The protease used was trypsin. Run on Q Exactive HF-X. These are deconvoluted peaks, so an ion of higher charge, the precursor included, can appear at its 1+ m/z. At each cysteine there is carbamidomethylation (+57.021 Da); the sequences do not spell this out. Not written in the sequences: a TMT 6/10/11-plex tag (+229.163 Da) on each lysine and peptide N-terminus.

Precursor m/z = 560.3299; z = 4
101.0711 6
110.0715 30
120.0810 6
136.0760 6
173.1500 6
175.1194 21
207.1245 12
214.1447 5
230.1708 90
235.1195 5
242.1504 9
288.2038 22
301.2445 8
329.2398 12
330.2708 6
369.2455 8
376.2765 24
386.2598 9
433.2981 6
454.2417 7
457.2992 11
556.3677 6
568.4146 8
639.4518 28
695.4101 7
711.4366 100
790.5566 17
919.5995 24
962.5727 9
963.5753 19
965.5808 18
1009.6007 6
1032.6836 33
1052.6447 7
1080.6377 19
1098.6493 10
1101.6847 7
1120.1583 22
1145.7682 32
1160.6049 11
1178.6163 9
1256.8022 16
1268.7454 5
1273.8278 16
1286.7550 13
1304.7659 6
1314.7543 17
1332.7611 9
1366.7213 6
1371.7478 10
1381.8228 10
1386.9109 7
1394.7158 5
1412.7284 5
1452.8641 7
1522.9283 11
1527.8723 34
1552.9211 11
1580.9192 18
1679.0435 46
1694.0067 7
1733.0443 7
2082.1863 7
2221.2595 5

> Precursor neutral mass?
The value is 2237.290 Da, the product of (m/z − 1.00728) and 4.

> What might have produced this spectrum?
RPLDPKSEAQLQEIR [0.99]

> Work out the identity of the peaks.
101.0711	Imm-Q
175.1194	y1
230.1708	whole tag
288.2038	y2
568.4146	a3
711.4366	b4
1381.8228	b8
1452.8641	b9
1527.8723	y11
1552.9211	a10
1580.9192	b10
1694.0067	b11